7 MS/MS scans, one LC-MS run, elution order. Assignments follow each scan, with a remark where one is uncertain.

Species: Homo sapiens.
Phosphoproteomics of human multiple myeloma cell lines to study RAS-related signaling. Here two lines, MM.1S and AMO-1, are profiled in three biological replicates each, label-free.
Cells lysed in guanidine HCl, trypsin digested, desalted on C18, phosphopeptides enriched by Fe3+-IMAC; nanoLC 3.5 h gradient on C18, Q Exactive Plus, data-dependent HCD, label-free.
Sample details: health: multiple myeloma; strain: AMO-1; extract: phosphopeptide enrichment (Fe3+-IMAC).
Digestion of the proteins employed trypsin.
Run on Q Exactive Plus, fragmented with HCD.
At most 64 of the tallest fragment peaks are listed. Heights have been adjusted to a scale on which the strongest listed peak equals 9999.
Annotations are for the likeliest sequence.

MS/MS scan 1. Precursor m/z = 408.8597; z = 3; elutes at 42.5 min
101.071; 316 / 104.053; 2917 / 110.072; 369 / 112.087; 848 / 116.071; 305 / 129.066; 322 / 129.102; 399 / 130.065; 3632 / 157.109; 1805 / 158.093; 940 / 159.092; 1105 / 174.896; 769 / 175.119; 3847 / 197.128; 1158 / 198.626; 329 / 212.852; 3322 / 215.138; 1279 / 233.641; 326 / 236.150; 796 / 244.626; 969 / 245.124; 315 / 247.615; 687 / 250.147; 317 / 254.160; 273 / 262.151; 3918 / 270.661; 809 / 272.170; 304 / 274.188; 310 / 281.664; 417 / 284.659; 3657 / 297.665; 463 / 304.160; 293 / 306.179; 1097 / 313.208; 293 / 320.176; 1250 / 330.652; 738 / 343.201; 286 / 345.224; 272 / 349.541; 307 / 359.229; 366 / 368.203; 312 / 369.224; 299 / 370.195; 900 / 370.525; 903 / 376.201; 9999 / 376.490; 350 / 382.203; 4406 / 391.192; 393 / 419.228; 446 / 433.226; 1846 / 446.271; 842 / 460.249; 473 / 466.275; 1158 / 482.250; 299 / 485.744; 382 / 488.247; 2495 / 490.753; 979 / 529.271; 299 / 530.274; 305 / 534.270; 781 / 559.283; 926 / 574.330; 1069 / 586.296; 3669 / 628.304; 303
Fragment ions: 376.201 [parent-H3PO4+++]; 262.151 [y2]; 175.119 [y1]; 284.659 [b4-H3PO4++]; 488.247 [y4]; 433.226 [b7-H3PO4++]; 157.109 [b2++]; 320.176 [b5-H3PO4++]; 159.092 [immonium W]; 244.626 [y4++]; 158.093 [y1-NH3]; 559.283 [y5]; 112.087 [immonium R-NH3]; 391.192 [y3]; 485.744 [y8-H3PO4++]; 250.147 [b3++]; 245.124 [y2-NH3]; 628.304 [y6-H3PO4]; 313.208 [b2]
Rank 1: RRWS(ph)APESR
Confidence: 99%
Calculated mass: 1223.5561 Da | Error: +1.0 ppm | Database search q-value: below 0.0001 | Taxon: Homo sapiens | Order taken from the database: none

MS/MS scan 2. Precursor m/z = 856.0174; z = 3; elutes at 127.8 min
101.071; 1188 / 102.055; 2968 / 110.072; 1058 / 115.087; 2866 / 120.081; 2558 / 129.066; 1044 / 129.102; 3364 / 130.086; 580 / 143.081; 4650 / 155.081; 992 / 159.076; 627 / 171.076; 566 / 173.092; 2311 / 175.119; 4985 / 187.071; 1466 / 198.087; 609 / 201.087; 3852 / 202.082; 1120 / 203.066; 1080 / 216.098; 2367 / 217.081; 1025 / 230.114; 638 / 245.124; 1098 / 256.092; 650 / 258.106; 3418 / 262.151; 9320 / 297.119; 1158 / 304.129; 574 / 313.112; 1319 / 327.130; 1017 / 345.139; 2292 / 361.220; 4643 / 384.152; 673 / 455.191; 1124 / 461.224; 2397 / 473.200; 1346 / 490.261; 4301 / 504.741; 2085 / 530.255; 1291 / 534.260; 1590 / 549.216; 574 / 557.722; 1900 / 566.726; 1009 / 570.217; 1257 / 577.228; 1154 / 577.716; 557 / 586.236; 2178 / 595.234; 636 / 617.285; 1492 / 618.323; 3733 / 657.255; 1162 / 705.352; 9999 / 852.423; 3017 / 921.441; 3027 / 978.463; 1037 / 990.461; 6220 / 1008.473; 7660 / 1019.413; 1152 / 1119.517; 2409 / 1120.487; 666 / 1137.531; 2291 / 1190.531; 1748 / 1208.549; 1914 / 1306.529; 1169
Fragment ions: 705.352 [y6]; 262.151 [y2]; 1008.473 [y9-H3PO4]; 175.119 [y1]; 143.081 [b2]; 361.220 [y3]; 490.261 [y4]; 201.087 [internal-AE]; 618.323 [y5]; 258.106 [b3]; 921.441 [y8-H3PO4]; 852.423 [y7]; 102.055 [immonium E]; 115.087 [a2]; 120.081 [immonium F]; 461.224 [y8-H3PO4++]; 216.098 [internal-SQ]; 173.092 [internal-AE-CO]; 345.139 [b4]; 1137.531 [y10-H3PO4]; 504.741 [y9-H3PO4++]; 1208.549 [y11-H3PO4]; 187.071 [internal-AD]; 473.200 [b5]; 570.217 [b6-NH3]; 101.071 [immonium Q]; 1306.529 [y11]; 657.255 [b7-NH3]; 1019.413 [y8]; 455.191 [b5-H2O]; 202.082 [internal-NS]; 245.124 [y2-NH3]; 203.066 [internal-DS]; 129.066 [internal-GA]; 217.081 [internal-ES]; 327.130 [b4-H2O]; 230.114 [a3]; 159.076 [internal-TG]; 198.087 [internal-SQ-H2O]
Rank 1: AADSQNSGEGNTGAAESS(ph)FSQEVSR
Confidence: 99%
Calculated mass: 2565.0253 Da | Error: +2.0 ppm | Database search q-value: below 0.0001 | Taxon: Homo sapiens | Order taken from the database: N6-A14, A15-S17

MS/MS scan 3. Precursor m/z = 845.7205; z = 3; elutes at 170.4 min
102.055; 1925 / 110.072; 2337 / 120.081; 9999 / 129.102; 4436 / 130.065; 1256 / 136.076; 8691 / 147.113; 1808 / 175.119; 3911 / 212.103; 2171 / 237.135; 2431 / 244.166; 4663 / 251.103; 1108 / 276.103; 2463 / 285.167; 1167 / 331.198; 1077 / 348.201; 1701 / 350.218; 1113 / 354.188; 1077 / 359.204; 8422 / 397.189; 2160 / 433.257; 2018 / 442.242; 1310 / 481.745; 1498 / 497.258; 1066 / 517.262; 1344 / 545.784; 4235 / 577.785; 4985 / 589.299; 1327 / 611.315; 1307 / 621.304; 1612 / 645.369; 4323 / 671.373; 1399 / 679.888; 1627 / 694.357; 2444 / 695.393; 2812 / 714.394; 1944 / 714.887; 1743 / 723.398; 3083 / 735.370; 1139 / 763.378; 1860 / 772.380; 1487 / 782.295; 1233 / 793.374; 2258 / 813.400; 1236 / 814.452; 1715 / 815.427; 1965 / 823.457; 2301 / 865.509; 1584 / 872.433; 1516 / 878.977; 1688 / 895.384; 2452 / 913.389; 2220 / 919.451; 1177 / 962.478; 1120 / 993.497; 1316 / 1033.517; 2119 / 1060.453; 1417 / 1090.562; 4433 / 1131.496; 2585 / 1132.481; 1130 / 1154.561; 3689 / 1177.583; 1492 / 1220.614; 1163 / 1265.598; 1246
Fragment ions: 120.081 [immonium F]; 136.076 [immonium Y]; 577.785 [y12++]; 244.166 [y2]; 129.102 [y1-H2O]; 1090.562 [y12-CH4SO]; 545.784 [y12-CH4SO++]; 1154.561 [y12]; 1131.496 [b10]; 895.384 [b8-H2O]; 110.072 [immonium H]; 913.389 [b8]; 212.103 [internal-PGG]; 1033.517 [b10-H3PO4]; 147.113 [y1]; 621.304 [y13++]; 872.433 [y8]; 481.745 [b9-H3PO4++]; 1060.453 [b9]; 671.373 [y7-CH4SO]; 517.262 [b10-H3PO4++]; 589.299 [y13-CH4SO++]; 782.295 [b7-H2O]; 285.167 [b2]; 735.370 [y7]; 962.478 [b9-H3PO4]; 251.103 [internal-YS]; 354.188 [b3-H3PO4]; 331.198 [y3]
Rank 1: RQS(ph)FGGSLFAYSPGGAHGM(ox)LSSPK
Confidence: 95%
Calculated mass: 2534.1414 Da | Error: -0.7 ppm | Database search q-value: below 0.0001 | Taxon: Homo sapiens | Order taken from the database: R1-Q2, S3-L8, P13-A16, G18-S21

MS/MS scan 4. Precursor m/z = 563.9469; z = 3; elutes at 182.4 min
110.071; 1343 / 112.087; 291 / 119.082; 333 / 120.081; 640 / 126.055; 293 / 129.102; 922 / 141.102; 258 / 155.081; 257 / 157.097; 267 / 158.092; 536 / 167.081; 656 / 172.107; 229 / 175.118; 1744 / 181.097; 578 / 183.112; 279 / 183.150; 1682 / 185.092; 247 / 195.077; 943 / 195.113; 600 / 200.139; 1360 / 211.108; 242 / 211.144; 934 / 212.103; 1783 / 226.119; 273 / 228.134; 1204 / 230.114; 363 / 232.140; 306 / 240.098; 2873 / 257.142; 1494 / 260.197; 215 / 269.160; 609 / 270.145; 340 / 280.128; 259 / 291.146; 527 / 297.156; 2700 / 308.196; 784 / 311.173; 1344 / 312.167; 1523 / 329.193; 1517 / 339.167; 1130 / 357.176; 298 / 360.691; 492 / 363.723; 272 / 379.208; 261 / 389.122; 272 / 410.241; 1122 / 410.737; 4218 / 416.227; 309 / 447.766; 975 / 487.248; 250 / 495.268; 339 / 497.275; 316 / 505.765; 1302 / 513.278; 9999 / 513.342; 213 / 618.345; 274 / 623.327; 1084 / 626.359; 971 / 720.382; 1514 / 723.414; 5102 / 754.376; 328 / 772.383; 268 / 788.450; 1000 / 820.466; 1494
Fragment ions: 513.278 [y5]; 723.414 [y7]; 410.737 [y8++]; 297.156 [b3-H3PO4]; 175.118 [y1]; 183.150 [internal-PL-CO]; 312.167 [y3-NH3]; 329.193 [y3]; 257.142 [y5++]; 820.466 [y8]; 200.139 [a2]; 228.134 [b2]; 339.167 [internal-PSPG]; 410.241 [b4-H3PO4]; 626.359 [y6]; 211.144 [internal-PL]; 308.196 [internal-PPL]; 167.081 [internal-PS-H2O]; 195.113 [internal-PP]; 158.092 [y1-NH3]; 495.268 [y5-H2O]; 497.275 [b5-H3PO4]; 416.227 [y4]; 232.140 [y2]; 112.087 [immonium R-NH3]; 772.383 [b8-H3PO4]; 157.097 [internal-PS-CO]; 155.081 [internal-PG]; 185.092 [internal-PS]; 211.108 [b2-NH3]
Rank 1: NLS(ph)LSSSTPPLPSPGR
Confidence: 50%
Alternative assignments: NLSLSSS(ph)TPPLPSPGR (confidence 15%); NLSLS(ph)SSTPPLPSPGR (confidence 15%); NLSLSS(ph)STPPLPSPGR (confidence 10%)
Taxon: Homo sapiens

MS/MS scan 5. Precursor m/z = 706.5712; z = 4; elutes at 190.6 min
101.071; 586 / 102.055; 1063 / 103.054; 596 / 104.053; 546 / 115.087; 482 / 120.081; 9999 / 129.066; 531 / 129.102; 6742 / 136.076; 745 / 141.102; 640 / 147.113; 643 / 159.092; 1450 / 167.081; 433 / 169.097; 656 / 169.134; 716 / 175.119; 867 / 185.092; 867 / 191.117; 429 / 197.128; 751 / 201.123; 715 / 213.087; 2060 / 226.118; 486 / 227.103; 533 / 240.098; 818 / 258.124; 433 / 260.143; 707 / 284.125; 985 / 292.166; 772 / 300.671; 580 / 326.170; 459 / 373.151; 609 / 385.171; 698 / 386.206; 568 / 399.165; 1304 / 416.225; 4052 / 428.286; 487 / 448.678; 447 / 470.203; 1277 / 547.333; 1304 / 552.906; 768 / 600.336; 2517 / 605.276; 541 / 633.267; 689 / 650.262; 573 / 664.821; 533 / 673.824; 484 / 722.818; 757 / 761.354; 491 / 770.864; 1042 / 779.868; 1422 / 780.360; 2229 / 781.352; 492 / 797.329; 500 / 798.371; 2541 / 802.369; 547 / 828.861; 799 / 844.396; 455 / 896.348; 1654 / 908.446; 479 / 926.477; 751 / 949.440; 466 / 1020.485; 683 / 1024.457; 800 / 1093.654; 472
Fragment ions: 120.081 [immonium F]; 416.225 [y4]; 798.371 [y8-H3PO4]; 213.087 [internal-PD]; 896.348 [y8]; 159.092 [immonium W]; 779.868 [y14-H3PO4++]; 399.165 [internal-PDW]; 470.203 [internal-PDWA]; 102.055 [immonium E]; 284.125 [internal-PAD]; 175.119 [y1]; 185.092 [internal-PD-CO]; 1024.457 [y9]; 828.861 [y14++]; 292.166 [internal-YK]; 552.906 [y14+++]; 722.818 [y12++]; 926.477 [y9-H3PO4]; 136.076 [immonium Y]; 260.143 [b2]; 385.171 [internal-TPAD]; 633.267 [internal-PDWAY]; 1020.485 [b10]; 169.097 [internal-PA]; 141.102 [internal-PA-CO]; 373.151 [internal-DWA]; 802.369 [b8]; 104.053 [immonium M]; 227.103 [internal-PE]; 673.824 [y12-H3PO4++]; 949.440 [b9]; 448.678 [y8++]; 258.124 [internal-WA]
Rank 1: MKTPADTGFAFPDWAYKPESS(ph)PGSR
Confidence: 70%
Alternative assignments: MKTPADTGFAFPDWAYKPES(ph)SPGSR (confidence 20%)
Taxon: Homo sapiens

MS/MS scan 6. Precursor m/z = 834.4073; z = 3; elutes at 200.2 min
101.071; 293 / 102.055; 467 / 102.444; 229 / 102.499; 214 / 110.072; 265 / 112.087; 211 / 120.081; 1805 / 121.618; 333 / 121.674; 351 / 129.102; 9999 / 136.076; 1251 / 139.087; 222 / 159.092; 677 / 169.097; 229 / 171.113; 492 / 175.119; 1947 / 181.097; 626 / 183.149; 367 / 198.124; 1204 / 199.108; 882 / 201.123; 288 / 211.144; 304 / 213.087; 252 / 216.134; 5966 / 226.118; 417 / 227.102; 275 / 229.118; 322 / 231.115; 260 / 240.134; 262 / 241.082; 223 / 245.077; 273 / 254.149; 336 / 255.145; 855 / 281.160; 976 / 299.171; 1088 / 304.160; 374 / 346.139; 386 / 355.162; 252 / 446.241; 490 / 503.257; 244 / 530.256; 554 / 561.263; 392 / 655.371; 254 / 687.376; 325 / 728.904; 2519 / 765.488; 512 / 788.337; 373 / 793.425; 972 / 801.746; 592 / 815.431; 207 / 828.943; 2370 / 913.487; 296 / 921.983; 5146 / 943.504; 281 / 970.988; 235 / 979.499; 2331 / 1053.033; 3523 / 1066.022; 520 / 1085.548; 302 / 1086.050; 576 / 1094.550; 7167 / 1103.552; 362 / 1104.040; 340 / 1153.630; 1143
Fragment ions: 1094.550 [y18-H3PO4++]; 216.134 [b2]; 921.983 [y15++]; 1053.033 [y17++]; 728.904 [y12++]; 828.943 [y14++]; 979.499 [y16++]; 175.119 [y1]; 120.081 [immonium F]; 198.124 [b2-H2O]; 1153.630 [y10]; 299.171 [b3-H3PO4]; 793.425 [y13++]; 199.108 [b2-NH3]; 159.092 [immonium W]; 801.746 [parent-H3PO4+++]; 446.241 [b4-H3PO4]; 102.055 [immonium E]; 561.263 [b5-H3PO4]; 304.160 [y2]; 183.149 [internal-PI-CO]; 687.376 [y6]; 211.144 [internal-PI]; 101.071 [immonium Q]; 943.504 [y8]; 655.371 [y11++]; 503.257 [y4]; 970.988 [y16-NH3++]; 112.087 [immonium R-NH3]; 815.431 [y7]
Rank 1: SKT(ph)FDWAEFRPIQQALAQER
Confidence: 70%
Alternative assignments: S(ph)KTFDWAEFRPIQQALAQER (confidence 30%)
Taxon: Homo sapiens

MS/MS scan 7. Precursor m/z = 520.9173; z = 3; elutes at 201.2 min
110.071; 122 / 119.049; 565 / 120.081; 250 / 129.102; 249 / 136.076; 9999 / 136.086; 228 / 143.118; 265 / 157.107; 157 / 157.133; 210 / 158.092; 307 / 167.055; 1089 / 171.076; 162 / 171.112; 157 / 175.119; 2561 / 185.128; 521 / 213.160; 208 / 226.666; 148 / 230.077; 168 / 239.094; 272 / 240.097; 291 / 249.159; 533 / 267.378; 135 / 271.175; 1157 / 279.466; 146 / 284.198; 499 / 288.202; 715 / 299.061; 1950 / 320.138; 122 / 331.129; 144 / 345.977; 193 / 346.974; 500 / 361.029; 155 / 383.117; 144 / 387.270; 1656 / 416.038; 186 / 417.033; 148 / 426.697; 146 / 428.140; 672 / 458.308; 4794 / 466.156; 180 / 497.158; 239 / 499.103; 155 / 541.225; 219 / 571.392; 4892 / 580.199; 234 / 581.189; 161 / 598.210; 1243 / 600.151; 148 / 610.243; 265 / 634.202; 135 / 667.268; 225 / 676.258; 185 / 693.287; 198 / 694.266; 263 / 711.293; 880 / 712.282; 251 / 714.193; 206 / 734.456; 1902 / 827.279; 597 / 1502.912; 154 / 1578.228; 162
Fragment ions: 136.076 [immonium Y]; 571.392 [y5]; 458.308 [y4]; 175.119 [y1]; 734.456 [y6]; 387.270 [y3]; 271.175 [y2-NH3]; 288.202 [y2]; 827.279 [b7]; 185.128 [internal-LA]; 284.198 [internal-LAV]; 158.092 [y1-NH3]; 143.118 [internal-AV-CO]; 157.133 [internal-LA-CO]; 213.160 [internal-VL]; 714.193 [b6]; 230.077 [internal-DN]; 171.076 [b2-H3PO4]; 157.107 [y1-H2O]; 171.112 [internal-AV]; 499.103 [internal-S(ph)SED]; 600.151 [b5]
Rank 1: TS(ph)SEDNLYLAVLR
Confidence: 55%
Alternative assignments: TSS(ph)EDNLYLAVLR (confidence 25%); T(ph)SSEDNLYLAVLR (confidence 20%)
Taxon: Homo sapiens